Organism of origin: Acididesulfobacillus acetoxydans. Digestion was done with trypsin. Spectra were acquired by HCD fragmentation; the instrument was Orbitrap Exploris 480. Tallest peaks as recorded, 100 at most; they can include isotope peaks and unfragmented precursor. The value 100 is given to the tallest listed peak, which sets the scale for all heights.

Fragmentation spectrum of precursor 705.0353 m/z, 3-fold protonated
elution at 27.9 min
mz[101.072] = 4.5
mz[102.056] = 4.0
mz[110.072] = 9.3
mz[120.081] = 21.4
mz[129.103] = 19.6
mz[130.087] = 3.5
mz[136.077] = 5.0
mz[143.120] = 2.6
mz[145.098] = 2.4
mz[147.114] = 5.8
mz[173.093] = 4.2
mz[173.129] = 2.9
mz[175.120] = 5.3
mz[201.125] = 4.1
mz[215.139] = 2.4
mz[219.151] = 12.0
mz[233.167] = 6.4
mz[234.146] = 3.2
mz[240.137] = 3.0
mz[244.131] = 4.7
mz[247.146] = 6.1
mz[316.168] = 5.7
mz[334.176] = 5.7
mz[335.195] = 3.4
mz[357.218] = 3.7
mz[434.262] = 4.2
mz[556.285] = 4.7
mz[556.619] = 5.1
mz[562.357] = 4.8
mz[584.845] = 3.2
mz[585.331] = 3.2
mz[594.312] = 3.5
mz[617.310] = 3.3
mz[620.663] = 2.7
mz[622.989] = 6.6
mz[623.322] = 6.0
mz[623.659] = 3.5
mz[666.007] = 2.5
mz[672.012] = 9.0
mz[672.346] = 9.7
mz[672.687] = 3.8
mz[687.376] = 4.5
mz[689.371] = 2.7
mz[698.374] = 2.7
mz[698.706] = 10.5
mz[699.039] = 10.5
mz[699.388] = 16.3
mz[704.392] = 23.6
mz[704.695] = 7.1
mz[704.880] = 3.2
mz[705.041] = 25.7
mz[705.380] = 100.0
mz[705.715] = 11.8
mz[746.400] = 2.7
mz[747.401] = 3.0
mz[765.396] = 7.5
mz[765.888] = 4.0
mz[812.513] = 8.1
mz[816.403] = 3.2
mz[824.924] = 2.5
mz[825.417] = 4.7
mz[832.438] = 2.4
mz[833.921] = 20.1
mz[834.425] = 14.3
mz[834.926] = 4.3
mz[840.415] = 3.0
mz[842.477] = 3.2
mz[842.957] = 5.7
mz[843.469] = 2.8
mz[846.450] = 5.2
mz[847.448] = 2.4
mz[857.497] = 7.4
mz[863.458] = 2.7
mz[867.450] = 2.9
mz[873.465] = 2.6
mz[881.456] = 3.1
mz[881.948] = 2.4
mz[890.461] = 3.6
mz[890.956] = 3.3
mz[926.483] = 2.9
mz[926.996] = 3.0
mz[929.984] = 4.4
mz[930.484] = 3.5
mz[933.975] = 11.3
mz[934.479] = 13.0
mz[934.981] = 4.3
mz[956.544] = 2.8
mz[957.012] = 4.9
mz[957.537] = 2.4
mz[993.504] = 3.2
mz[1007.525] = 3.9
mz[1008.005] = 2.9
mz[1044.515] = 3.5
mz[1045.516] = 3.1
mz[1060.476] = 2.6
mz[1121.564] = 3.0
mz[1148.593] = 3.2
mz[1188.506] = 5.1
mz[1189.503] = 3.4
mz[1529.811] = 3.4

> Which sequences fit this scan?
VFSIHDMDDQILHKVTSK
Confidence: 0.99

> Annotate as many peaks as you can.
imm Q (101.072), imm H (110.072), imm F (120.081), y1-H2O+ (129.103), y1-NH3+ (130.087), y1+ (147.114), a2+ (219.151), y2+ (234.146), b2+ (247.146), b3-H2O+ (316.168), b3+ (334.176), y3+ (335.195), y4+ (434.262), y5+ (562.357), y10++ (584.845), y16+++ (622.989), y16+++ isotope (623.322), y16+++ 2nd isotope (623.659), y17+++ (672.012), y17+++ isotope (672.346), y13++ (765.396), y7+ (812.513), y14-H2O++ (824.924), y14-NH3++ (825.417), y14++ (833.921), y14++ isotope (834.425), y14++ 2nd isotope (834.926), b14++ (840.415), y15-H2O++ (881.456), y15++ (890.461), y15++ isotope (890.956), y16++ (933.975), y16++ isotope (934.479), y16++ 2nd isotope (934.981), y17++ (1007.525), b10+ (1188.506), b10+ isotope (1189.503)